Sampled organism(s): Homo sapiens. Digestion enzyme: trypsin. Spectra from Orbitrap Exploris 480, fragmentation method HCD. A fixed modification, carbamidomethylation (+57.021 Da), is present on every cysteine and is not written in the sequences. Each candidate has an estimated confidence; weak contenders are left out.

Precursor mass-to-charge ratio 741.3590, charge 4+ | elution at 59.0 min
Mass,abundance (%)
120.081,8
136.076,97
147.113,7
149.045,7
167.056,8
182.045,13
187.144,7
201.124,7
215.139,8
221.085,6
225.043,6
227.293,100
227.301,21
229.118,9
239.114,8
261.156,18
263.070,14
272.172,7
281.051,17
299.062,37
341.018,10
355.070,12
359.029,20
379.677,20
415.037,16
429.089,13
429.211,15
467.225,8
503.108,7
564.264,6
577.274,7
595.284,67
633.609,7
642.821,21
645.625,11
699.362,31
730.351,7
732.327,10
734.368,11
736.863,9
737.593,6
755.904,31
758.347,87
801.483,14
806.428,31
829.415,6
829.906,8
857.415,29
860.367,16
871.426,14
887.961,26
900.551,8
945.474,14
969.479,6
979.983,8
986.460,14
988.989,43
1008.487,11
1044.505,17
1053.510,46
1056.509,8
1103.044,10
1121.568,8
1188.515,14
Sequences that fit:
  HTLDQYVESDYTLLYLHHGLTSDNK (99%)
Formula: C132H196N34O44
Backbone bonds with an ion: 19 of 24
Explained peaks: 147.113 y1, 261.156 y2, 564.264 y5, 734.368 y7, 871.426 y8, 1008.487 y9, 1121.568 y10, 642.821 y11 2+, 699.362 y12 2+, 755.904 y13 2+, 806.428 y14 2+, 887.961 y15 2+, 945.474 y16 2+, 988.989 y17 2+, 1053.510 y18 2+, 1103.044 y19 2+, 239.114 b2, 467.225 b4, 595.284 b5, 758.347 b6, 379.677 b6 2+, 857.415 b7, 429.211 b7 2+, 986.460 b8, 1188.515 b10, 979.983 y17-H2O 2+, 1044.505 y18-H2O 2+, 577.274 b5-H2O, 730.351 a6, 829.415 a7, 736.863 parent-H2O 4+, 187.144 TL-CO internal, 201.124 LD-CO internal, 215.139 TL internal, 229.118 LD internal, 136.076 imm Y